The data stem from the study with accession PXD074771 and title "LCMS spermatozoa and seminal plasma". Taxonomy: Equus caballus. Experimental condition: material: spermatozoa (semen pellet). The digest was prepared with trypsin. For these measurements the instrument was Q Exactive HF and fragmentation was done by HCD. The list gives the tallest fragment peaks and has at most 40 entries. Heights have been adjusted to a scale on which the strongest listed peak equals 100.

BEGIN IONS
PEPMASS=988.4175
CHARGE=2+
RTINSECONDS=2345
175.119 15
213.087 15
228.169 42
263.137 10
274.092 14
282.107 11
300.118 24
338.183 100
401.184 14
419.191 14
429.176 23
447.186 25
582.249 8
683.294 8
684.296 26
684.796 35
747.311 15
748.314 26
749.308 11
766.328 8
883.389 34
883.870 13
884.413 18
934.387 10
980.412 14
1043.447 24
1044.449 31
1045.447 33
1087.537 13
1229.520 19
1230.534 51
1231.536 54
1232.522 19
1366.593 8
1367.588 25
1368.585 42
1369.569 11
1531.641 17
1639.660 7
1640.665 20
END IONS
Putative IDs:
1) [+26.0157]-ADSFYHWC[+57.0215]SLTEDYR, probable
Bond coverage: 10 of 14; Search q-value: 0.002; Protein match: Fibronectin type-II domain-containing protein (A0A3Q2HEG1); Residues: 73-87; Observed mass: 1974.820 Da; Residues whose order the peaks leave open: A1-D2, C8-L10, E12-D13
Assigned peaks: 175.119 -> y1+ | 213.087 -> b2+ | 282.107 -> b3-H2O+ | 300.118 -> b3+ | 338.183 -> y2+ | 419.191 -> a4+ | 429.176 -> b4-H2O+ | 447.186 -> b4+ | 582.249 -> y4+ | 683.294 -> y5+ | 747.311 -> b6+ | 1043.447 -> y8+ | 1044.449 -> y8+ M+1 | 1045.447 -> y8+ M+2 | 1229.520 -> y9+ | 1366.593 -> y10+